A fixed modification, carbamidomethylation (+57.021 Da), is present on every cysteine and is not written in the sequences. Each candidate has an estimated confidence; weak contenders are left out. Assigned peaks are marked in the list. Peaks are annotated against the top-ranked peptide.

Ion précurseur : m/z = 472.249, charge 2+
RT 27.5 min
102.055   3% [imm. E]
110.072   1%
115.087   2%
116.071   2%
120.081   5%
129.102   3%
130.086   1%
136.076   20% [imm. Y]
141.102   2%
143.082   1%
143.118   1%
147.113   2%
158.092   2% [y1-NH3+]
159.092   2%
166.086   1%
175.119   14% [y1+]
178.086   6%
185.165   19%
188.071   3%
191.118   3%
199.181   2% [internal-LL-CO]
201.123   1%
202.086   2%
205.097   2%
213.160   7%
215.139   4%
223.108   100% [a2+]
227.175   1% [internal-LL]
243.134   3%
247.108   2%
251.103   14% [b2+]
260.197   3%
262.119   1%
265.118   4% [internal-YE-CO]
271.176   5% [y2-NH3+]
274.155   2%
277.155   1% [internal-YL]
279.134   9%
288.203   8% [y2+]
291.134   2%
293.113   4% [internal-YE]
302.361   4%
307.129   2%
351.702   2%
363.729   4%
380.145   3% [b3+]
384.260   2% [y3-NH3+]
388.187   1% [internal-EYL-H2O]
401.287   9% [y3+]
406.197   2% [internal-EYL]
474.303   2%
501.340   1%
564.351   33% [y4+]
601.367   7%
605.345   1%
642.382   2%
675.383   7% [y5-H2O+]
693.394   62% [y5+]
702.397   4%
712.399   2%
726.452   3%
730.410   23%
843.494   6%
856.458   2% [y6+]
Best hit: SYEYLLR, probability 99%
Elemental formula: C44H66N10O13
Theoretical neutral mass: 942.4811 Da
Intensity explained: 66%
Cleavages seen: 6 of 6
Peptide ends: one end was not made by the enzyme

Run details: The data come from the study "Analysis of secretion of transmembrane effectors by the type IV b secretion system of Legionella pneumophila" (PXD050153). The analysed material came from Legionella pneumophila. Digestion: trypsin. MS instrument: Q Exactive | fragmentation: HCD.